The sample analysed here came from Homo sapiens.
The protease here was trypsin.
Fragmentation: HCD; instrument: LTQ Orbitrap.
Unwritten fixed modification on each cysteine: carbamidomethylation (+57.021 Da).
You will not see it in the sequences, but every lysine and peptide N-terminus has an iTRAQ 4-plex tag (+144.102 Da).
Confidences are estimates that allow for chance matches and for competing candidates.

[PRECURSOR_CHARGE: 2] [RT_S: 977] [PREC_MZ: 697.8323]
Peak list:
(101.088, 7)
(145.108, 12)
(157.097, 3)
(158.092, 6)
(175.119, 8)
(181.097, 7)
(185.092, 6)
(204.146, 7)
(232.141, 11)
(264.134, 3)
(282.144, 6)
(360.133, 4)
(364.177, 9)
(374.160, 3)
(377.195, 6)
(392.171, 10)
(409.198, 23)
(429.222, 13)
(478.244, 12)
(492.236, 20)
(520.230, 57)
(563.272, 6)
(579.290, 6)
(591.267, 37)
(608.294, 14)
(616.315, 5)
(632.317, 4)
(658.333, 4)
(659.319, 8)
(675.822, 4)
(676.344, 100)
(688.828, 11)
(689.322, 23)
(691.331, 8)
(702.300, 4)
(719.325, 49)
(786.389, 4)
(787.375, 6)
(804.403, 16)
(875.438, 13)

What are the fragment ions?
145.108 whole tag, 158.092 y_1-NH3, 175.119 y_1, 204.146 a_1, 232.141 b_1, 360.133 CQA internal, 364.177 a_2, 374.160 b_2-H2O, 377.195 y_3, 392.171 b_2, 429.222 y_8-H2O 2+, 478.244 y_4, 492.236 a_3, 520.230 b_3, 563.272 a_4, 579.290 y_5, 591.267 b_4, 658.333 y_6-H2O, 659.319 y_6-NH3, 676.344 y_6, 688.828 precursor-H2O 2+, 689.322 precursor-NH3 2+, 691.331 a_5, 702.300 b_5-NH3, 719.325 b_5, 786.389 y_7-H2O, 787.375 y_7-NH3, 804.403 y_7, 875.438 y_8

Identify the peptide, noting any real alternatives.
SCQAQPTTMAR
Posterior probability: 99%

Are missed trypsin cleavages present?
It has none.